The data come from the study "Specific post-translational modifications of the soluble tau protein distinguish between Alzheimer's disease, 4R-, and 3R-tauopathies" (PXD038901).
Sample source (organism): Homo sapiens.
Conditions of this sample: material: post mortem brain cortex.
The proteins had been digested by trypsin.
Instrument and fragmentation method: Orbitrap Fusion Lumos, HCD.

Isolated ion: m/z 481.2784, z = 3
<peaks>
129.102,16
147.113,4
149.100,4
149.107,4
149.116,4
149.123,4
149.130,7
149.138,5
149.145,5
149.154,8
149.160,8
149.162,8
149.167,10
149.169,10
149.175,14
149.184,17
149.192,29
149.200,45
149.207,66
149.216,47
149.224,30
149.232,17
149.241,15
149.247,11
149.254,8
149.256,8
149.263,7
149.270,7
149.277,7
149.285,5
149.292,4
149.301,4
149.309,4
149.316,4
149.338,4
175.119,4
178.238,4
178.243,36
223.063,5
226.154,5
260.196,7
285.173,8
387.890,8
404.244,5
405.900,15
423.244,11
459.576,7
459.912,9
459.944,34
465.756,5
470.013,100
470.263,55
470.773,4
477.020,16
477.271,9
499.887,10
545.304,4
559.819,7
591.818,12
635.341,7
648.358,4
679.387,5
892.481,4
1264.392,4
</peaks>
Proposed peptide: RKPPAEKVM[+15.9949]EIK
Confidence: highly likely
PTMs: oxidation on M9
Calculated monoisotopic mass: 1440.8123 Da
Precursor error: +0.8 ppm
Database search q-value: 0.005
Protein: Disks large homolog 4 (DLG4, P78352)
Protein positions: 151-162
Organism: Homo sapiens
Measured neutral mass: 1440.813 Da
Assigned peaks: 129.102 = y1-H2O, 147.113 = y1, 260.196 = y2, 404.244 = b7^2, 459.944 = parent-CH4SO^3, 591.818 = b10^2, 635.341 = y5, 648.358 = b11^2, 679.387 = b6, 892.481 = y7